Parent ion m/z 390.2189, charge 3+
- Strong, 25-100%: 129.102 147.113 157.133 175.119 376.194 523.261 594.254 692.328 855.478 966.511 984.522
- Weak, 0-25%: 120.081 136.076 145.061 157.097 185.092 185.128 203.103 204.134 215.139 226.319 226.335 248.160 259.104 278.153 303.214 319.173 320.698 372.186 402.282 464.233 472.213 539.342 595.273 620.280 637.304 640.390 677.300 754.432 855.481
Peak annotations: 129.10 is y1-H2O+; 147.11 is y1+; 157.13 is a2+; 185.13 is b2+; 303.21 is y2+; 320.70 is y5++; 402.28 is y3+; 539.34 is y4+; 640.39 is y5+; 754.43 is y6+; 855.48 is y7+; 966.51 is y8-H2O+; 984.52 is y8+
Leading candidate: ALETNTHVRK (secure)
Chemical formula: C49H85N17O16
Calculated monoisotopic mass: 1167.6360 Da
Share of listed intensity explained: 46%
Backbone bonds with an ion: 8 of 9
Protein's organism: Rattus norvegicus
Order not shown by the fragments: A1-L2
Apparently also in the isolation window: SGNFGGSR, charge 2, m/z 391.18; its peaks: 145.06 is b2+; 175.12 is y1+; 259.10 is b3+; 319.17 is y3+; 376.19 is y4+; 523.26 is y5+; 637.30 is y6+

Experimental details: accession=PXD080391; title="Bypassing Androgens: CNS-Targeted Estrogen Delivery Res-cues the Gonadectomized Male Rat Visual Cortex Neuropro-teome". Origin (species): Rattus norvegicus. Sample conditions: strain: Brown Norway; material: visual cortex. Enzymatic digestion was performed using trypsin. Spectra were acquired on Orbitrap Exploris 480.